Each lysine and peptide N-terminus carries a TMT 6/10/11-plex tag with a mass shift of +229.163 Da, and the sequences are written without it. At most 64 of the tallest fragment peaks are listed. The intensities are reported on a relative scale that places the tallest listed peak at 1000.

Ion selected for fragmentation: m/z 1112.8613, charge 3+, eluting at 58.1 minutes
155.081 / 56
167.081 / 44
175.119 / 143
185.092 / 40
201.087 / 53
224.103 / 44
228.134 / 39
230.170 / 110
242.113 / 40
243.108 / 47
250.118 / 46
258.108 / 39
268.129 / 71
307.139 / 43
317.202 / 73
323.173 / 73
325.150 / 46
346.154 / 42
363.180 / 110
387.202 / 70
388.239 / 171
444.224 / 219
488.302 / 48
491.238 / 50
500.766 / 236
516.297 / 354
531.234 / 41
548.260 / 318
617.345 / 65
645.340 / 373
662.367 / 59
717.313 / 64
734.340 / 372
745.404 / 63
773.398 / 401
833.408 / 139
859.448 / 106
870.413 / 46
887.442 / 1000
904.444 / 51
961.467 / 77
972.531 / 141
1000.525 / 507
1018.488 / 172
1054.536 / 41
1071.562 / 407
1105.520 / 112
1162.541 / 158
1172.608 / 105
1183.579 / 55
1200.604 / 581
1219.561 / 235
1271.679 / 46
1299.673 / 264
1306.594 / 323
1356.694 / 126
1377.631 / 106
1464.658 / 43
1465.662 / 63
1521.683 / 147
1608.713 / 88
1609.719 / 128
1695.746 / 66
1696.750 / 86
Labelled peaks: b6 887.442 | b9 1200.604 | b7 1000.525 | b8 1071.562 | b5 773.398 | b4 645.340 | y6 734.340 | b3 516.297 | y14 1306.594 | y5 548.260 | b10 1299.673 | y13 1219.561 | y10 1018.488 | b2 388.239 | y12 1162.541 | y17 1521.683 | y1 175.119 | a7 972.531 | y7 833.408 | y18 M+1 1609.719 | b11 1356.694 | y11 1105.520 | tag ion 230.170 | y3 363.180 | a6 859.448 | y15 1377.631 | a9 1172.608 | y18 1608.713 | y19 M+1 1696.750 | y9 961.467 | b1 317.202 | y19 1695.746 | a4 617.345 | y6-NH3 717.313 | a5 745.404 | y16 M+1 1465.662 | internal GP 155.081 | b9-NH3 1183.579 | internal AE 201.087 | y8 904.444 | y4 491.238 | a3 488.302 | internal QN 243.108 | b6-NH3 870.413 | a10 1271.679 | internal GPS-H2O 224.103 | internal PS-H2O 167.081 | y16 1464.658 | y3-NH3 346.154 | y5-NH3 531.234 | b8-NH3 1054.536 | internal PS 185.092 | internal GPS 242.113 | internal NI 228.134 | internal QE 258.108
Best match: SAQEQNIAEVGPSTSSGSASGGSGGAVWGQGMR - secure, 99%
Molecular formula: C133[13C]4H219N42[15N]O52S; Precursor mass error: -0.6 ppm; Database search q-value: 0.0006; Protein match: GH01724p (p47, Q7K3Z3); Location: 157-189; Protein's organism: Drosophila melanogaster; Observed mass: 3335.562 Da; Order taken from the database: P12-T14, G31-M32

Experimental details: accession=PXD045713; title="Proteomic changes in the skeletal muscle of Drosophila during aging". Sample origin: Drosophila melanogaster. Conditions of this sample: run type: fraction series; strain: w1118; material: thorax (skeletal muscle), male; mixed conditions: age 1 week and 8 weeks; fraction: 7. The proteins underwent trypsin digestion. These are HCD spectra acquired on Orbitrap Fusion.